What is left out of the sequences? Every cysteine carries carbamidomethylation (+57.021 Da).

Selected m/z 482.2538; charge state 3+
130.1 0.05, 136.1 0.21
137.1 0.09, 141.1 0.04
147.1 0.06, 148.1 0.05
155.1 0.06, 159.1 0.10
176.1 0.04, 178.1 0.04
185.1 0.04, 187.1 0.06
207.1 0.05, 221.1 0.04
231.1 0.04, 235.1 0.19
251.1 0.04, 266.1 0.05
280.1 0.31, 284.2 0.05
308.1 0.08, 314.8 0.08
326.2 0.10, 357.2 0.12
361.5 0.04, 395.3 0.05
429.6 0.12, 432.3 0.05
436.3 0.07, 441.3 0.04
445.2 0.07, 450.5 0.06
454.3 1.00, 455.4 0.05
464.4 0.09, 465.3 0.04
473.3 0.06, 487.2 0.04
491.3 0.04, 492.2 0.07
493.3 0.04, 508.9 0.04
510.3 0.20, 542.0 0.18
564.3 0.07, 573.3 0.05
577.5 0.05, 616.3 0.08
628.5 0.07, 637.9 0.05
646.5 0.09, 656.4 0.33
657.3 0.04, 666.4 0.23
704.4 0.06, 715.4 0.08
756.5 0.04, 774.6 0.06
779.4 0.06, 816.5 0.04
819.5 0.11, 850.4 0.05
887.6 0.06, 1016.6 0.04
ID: IGEEEIQK[Label:13C(6)15N(2)]PEEK[Label:13C(6)15N(2)], probability 0.99
Molecular formula: C49[13C]12H101N11[15N]4O24; Theoretical neutral mass: 1443.7428 Da; Share of listed intensity explained: 22%; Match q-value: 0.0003; Species: Homo sapiens; Measured neutral mass: 1443.740 Da; Order not shown by the fragments: P9-E10
Fragment matches: 280.1 = b5²⁺ | 666.4 = y11²⁺ | 510.3 = y4 | 646.5 = y5 | 628.5 = y5-H2O | 887.6 = y7 | 155.1 = y1 | 774.6 = y6 | 637.9 = y10²⁺ | 284.2 = y2 | 395.3 = y3-H2O | 1016.6 = y8 | 508.9 = y8²⁺

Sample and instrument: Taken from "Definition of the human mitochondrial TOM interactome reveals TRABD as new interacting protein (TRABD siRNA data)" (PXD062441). The sample was obtained from Homo sapiens. Sample conditions: strain: HEK293 Flp-In T-REx; material: whole cell lysate; medium: SILAC DMEM high glucose with 10% dialyzed FBS; time: 72 h after siRNA transfection; silac mix: TRABD siRNA versus non-targeting siRNA. The protease used was trypsin. Acquisition: HCD on Orbitrap Ascend. Fragments were measured at unit resolution, so match them within 0.5 m/z.